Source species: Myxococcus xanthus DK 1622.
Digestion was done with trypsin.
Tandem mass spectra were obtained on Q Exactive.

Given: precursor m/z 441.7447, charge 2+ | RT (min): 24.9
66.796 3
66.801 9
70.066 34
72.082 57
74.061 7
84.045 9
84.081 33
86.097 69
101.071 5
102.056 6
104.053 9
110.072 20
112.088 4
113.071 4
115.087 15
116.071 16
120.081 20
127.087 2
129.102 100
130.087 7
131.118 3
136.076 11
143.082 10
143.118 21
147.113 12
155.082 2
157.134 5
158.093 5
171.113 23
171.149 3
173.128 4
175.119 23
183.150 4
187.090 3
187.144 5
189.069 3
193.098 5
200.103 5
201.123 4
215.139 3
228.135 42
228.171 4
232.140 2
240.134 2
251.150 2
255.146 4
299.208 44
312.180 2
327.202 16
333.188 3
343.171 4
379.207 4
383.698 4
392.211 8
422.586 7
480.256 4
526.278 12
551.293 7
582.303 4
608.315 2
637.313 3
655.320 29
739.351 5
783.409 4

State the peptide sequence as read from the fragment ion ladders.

At charge 2+, a precursor m/z of 441.7447 gives a neutral mass of 881.475 Da.

y ladder as read from the C-terminus, with water plus a proton (19.018) as the base:
y1 175.119: +156.101 = R
y2 232.140: +57.021 = G
y3 379.207: +147.067 = F
y4 526.278: +147.071 = F
y5 655.320: +129.042 = E
y6 783.409: +128.089 = K
From the final y ion to the whole peptide (MH+): 99.07 = V

Sequence matched: VKEFFGR (theoretical mass 881.476 Da).

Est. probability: 99%
Fragment matches:
- y1, 175.119
- y2, 232.140
- y3, 379.207
- y4, 526.278
- y5, 655.320
- y6, 783.409
- y6^2+, 392.211
- b2, 228.171
- y1-NH3, 158.093
- y5-H2O, 637.313
- y6-NH3^2+, 383.698
- imm. V, 72.082
- imm. E-H2O, 84.045
- imm. K-NH3, 84.081
- imm. E, 102.056
- imm. R-NH3, 112.088
- imm. F, 120.081